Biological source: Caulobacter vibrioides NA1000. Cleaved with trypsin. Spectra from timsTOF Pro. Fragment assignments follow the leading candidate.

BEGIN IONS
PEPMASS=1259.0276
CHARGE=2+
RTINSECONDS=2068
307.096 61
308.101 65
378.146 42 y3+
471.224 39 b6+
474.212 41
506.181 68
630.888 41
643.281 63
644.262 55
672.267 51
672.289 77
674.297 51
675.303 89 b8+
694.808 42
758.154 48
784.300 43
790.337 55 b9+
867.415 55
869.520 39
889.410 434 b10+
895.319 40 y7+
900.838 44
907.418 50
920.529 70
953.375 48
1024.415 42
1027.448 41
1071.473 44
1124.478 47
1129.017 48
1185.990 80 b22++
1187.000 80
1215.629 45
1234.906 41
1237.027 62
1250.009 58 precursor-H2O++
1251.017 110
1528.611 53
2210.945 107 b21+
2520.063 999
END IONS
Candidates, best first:
1. AEAAAGGFDVPEKTDYDEC[Carbamidomethyl]LAC[Carbamidomethyl]Q, fairly high, 90%
PTMs: carbamidomethylation on C19 and carbamidomethylation on C22
Formula: C105H157N27O41S2
Theoretical neutral mass: 2516.0472 Da
Bonds covered: 8 of 22
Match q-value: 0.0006
Source protein: Ribonucleoside-diphosphate reductase (CCNA_03607, A0A0H3CC10)
Organism: Caulobacter vibrioides
Stretches of unproven order: A1-G6, G7-F8, P11-Y16, D17-L20